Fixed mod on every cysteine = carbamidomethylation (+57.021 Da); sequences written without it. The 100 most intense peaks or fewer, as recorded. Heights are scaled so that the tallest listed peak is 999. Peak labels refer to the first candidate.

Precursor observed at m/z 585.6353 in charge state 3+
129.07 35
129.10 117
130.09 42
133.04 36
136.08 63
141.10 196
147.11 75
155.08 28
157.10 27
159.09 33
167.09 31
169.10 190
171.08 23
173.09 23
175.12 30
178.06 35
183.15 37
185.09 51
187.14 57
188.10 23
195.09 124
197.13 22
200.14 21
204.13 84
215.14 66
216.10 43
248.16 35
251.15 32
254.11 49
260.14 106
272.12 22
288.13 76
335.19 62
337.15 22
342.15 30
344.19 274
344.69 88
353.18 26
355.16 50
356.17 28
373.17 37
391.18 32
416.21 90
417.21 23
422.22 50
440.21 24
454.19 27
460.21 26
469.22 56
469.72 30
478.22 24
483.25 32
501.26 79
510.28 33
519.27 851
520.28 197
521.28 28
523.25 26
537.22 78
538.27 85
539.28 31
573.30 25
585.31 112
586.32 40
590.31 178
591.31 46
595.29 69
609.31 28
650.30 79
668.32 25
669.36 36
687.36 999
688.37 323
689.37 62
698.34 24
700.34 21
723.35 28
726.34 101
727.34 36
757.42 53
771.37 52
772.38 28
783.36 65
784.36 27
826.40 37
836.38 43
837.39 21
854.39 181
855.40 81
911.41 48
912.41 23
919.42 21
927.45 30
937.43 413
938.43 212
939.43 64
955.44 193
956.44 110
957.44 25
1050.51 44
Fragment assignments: 129.07 is int GA | 129.10 is y1-H2O | 130.09 is y1-NH3 | 141.10 is int PA-CO | 147.11 is y1 | 155.08 is int AT-H2O | 157.10 is int PS-CO | 159.09 is imm. W | 167.09 is int HG-CO | 169.10 is int PA | 173.09 is int AT | 185.09 is int PS | 187.14 is int TI-CO | 195.09 is int HG | 197.13 is int TI-H2O | 215.14 is int TI | 248.16 is y2 | 251.15 is int LH | 254.11 is int PSS-H2O | 260.14 is y5++ | 272.12 is int PSS | 288.13 is b2 | 335.19 is y3 | 344.19 is y7++ | 344.69 is y7++ M+1 | 353.18 is int PAPS | 373.17 is int PSST | 422.22 is y4 | 440.21 is int PAPSS | 469.22 is b9-H2O++ | 469.72 is b9-H2O++ M+1 | 478.22 is b9++ | 501.26 is y5-H2O | 510.28 is a4 | 519.27 is y5 | 520.28 is y5 M+1 | 521.28 is y5 M+2 | 538.27 is b4 | 539.28 is b4 M+1 | 590.31 is y6 | 591.31 is y6 M+1 | 595.29 is b5 | 609.31 is y13++ | 669.36 is y7-H2O | 687.36 is y7 | 688.37 is y7 M+1 | 689.37 is y7 M+2 | 698.34 is a6 | 726.34 is b6 | 727.34 is b6 M+1 | 783.36 is b7 | 784.36 is b7 M+1 | 826.40 is a8 | 836.38 is b8-H2O | 837.39 is b8-H2O M+1 | 854.39 is b8 | 855.40 is b8 M+1 | 927.45 is a9 | 937.43 is b9-H2O | 938.43 is b9-H2O M+1 | 939.43 is b9-H2O M+2 | 955.44 is b9 | 956.44 is b9 M+1 | 957.44 is b9 M+2 | 1050.51 is b10-H2O
Top candidate: TWLHGMGATIPAPSSTK
ID confidence: very high, 99%
Chemical formula: C78H123N21O23S
Bond coverage: 14 of 16
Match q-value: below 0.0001
From protein: ST13 Hsp70 interacting protein (st13, A0A671VZB6)
Taxon: Sparus aurata
Observed mass: 1753.884 Da
Stretches of unproven order: T1-W2, L3-H4

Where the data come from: The sample was sourced from Sparus aurata. The sample: material: skin mucus; treatment: hypoxia. Peptides were produced with trypsin as the protease. The data come from Q Exactive.